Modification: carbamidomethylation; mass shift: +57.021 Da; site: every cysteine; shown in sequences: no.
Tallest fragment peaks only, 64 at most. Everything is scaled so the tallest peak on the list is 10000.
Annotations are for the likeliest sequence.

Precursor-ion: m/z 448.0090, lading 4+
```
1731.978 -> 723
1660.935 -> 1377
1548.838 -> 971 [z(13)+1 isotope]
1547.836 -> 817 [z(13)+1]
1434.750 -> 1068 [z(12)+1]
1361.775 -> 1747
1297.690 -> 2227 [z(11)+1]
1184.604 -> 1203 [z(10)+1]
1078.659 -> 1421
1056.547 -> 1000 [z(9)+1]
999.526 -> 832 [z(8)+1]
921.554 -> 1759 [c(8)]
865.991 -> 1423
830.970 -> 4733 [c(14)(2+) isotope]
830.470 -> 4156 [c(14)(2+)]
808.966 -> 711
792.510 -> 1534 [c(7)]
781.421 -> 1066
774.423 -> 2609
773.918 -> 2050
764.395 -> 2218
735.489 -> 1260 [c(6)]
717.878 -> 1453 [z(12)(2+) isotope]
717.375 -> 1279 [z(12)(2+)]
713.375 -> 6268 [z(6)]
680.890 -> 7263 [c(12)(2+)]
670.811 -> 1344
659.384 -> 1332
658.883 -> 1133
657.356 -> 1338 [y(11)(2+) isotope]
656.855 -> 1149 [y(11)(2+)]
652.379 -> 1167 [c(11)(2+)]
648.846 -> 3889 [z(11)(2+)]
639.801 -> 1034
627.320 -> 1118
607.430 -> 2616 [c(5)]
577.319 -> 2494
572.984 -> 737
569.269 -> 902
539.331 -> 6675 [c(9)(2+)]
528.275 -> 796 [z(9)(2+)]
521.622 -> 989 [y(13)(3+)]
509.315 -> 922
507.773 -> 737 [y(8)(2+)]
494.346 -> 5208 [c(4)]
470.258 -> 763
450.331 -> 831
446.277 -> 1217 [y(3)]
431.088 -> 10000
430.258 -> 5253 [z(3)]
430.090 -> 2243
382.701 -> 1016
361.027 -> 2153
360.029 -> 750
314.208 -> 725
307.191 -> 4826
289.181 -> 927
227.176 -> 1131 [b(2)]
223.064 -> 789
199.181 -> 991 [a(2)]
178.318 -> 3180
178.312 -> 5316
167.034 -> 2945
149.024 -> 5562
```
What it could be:
- LLLHLQGEREPGWIK: 99%
Modified residues: none; Calculated mass: 1788.0046 Da; Matched intensity: 51%; Source protein: Cholesteryl ester transfer protein (CETP, P11597); Protein positions: 167-181; Species: Homo sapiens; Precursor neutral mass: 1788.007 Da

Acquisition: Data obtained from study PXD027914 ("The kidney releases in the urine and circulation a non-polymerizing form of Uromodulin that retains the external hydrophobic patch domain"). Origin (species): Homo sapiens. Sample details: method: Orbitrap Fusion Lumos, trypsin digest, EThcD. enzyme=trypsin. The experiment used EThcD for fragmentation.